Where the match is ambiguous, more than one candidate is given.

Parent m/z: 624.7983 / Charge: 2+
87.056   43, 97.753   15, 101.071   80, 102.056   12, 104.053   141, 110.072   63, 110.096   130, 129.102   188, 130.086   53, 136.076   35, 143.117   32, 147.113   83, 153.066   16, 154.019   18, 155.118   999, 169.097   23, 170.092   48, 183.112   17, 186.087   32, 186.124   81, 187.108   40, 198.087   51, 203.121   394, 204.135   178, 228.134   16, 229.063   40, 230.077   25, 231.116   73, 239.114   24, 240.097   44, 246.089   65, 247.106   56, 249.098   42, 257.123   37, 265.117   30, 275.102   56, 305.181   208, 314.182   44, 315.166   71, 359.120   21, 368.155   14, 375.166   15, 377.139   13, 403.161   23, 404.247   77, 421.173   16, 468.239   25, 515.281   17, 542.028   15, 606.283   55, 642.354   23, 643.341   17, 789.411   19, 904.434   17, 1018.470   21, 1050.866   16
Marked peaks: y1+ +K 147.113, y2+ +G 204.135, y3+ +T 305.181, y4+ +V 404.247, y7+ +EQQ 789.411, y8+ +D 904.434, y9+ +N 1018.470, b2+ +VM 231.116, y1-H2O+ 129.102, y1-NH3+ 130.086, y2-H2O+ 186.124, y2-NH3+ 187.108, y5-NH3+ 515.281, y6-H2O+ 642.354, y6-NH3+ 643.341, a2+ 203.121, int NDE 359.120, immonium N 87.056, immonium Q 101.071, immonium E 102.056, immonium M 104.053
Match: VMNDEQQVTGK (confidence 99%)
Formula: C50H85N15O20S
Monoisotopic mass: 1247.5816 Da
Precursor mass error: +0.4 ppm
Backbone bonds with an ion: 7 of 10
Source protein: UPF0354 protein BG04_1818 (BG04_1818, A0A0B6AEW4)

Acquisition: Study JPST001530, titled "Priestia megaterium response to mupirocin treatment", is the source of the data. Sample organism: Priestia megaterium NBRC 15308 = ATCC 14581. Recorded for this sample: strain: NBRC 15308 (ATCC 14581). Protein digestion was performed with trypsin. MS used: Q Exactive.